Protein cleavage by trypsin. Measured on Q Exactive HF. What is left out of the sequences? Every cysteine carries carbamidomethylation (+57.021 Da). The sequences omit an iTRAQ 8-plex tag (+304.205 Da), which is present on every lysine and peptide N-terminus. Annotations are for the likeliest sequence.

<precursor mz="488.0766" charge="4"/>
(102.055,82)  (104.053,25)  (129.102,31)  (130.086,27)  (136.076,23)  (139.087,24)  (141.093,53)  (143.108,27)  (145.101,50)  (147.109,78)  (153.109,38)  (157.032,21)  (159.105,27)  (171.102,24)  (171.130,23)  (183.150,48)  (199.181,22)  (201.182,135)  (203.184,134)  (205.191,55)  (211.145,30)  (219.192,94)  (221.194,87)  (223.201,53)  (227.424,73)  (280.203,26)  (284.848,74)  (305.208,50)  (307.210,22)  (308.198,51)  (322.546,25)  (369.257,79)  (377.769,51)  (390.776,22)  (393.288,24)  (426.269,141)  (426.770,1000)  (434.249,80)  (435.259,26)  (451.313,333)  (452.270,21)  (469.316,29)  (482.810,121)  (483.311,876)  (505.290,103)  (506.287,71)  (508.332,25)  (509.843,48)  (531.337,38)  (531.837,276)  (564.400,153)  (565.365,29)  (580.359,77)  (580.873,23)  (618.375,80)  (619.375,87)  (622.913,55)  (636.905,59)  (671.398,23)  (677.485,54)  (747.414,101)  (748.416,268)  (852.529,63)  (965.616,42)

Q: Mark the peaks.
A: y(1) +K (451.313), y(2) +L (564.400), y(3) +L (677.485), b(1)(2+) +K (369.257), b(2) +D (852.529), b(2)(2+) (426.770), b(3) +L (965.616), b(3)(2+) (483.311), b(4)(2+) +P (531.837), b(5)(2+) +P (580.359), b(6)(2+) +L (636.905), intact tag (305.208)

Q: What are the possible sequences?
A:
* KDLPPLLLK | very strong

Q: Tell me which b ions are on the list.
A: b1, b2, b3, b4, b5 and b6.